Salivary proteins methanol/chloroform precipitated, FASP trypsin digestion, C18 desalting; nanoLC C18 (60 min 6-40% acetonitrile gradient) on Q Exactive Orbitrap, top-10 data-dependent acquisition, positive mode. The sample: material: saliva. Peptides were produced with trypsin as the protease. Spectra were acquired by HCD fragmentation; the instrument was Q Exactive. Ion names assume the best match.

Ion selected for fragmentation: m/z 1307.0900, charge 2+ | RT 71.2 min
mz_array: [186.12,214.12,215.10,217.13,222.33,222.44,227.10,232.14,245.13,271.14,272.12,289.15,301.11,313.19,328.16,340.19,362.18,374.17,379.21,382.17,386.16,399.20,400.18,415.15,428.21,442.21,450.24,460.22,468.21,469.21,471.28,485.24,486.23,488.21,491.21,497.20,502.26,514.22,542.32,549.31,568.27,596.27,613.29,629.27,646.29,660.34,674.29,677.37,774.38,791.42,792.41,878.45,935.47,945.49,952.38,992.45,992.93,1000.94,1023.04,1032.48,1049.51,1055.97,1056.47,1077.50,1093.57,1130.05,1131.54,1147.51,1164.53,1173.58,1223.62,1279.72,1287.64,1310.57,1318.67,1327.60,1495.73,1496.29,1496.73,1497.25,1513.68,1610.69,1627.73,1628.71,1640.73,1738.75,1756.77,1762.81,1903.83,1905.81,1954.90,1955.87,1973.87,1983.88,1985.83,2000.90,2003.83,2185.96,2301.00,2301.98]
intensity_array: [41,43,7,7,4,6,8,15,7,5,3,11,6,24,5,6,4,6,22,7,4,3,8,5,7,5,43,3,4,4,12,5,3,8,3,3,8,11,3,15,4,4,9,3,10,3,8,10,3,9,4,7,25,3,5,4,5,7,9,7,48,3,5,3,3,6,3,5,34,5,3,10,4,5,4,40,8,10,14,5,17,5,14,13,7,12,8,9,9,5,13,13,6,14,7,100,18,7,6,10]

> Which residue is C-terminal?
That is arginine (R).

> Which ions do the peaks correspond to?
y2+ +GR = 232.14, y3+ +F = 379.21, y4+ +A = 450.24, y5+ +V = 549.31, y6+ +Q = 677.37, y7+ +N = 791.42, y8+ +S = 878.45, y9+ +G = 935.47, y10+ +N = 1049.51, y11+ +D = 1164.53, y12+ +Y = 1327.60, y13+ +W = 1513.68, y14+ +N = 1627.73, y15+ +T(+27.99) = 1756.77, y16+ +F = 1903.83, y17+ +P = 2000.90, y17++ = 1000.94, y19+ +GQ = 2185.96, y20+ +D = 2301.00, b2+ +NV = 214.12, b3+ +V = 313.19, b4+ +D = 428.21, b5+ +G = 485.24, b6+ +Q = 613.29, y3-NH3+ = 362.18, y6-NH3+ = 660.34, y7-NH3+ = 774.38, y10-NH3+ = 1032.48, y11-NH3+ = 1147.51, y12-NH3+ = 1310.57, y14-NH3+ = 1610.69, y15-H2O+ = 1738.75, y17-NH3+ = 1983.88, y18-H2O++ = 1055.97, y18-NH3++ = 1056.47, b5-NH3+ = 468.21, b6-NH3+ = 596.27, a2+ = 186.12, internal VD = 215.10, internal PF-CO = 217.13, internal PF = 245.13, internal VDG = 272.12, internal DGQ = 301.11, internal PFT(+27.99) = 374.17, internal VDGQ = 400.18, internal PFT(+27.99)N = 488.21, internal PFT(+27.99)NW = 674.29

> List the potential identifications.
NVVDGQPFT(+27.99)NWYDNGSNQVAFGR (prob. 0.90)

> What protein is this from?
Pancreatic alpha-amylase (AMY2A, P04746), residues 414 to 436; the same sequence is also encoded elsewhere (other genes: 2).

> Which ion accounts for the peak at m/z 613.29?
m/z 613.29 is labelled b6+, which refers to the first 6 residues (NVVDGQ), charge 1+.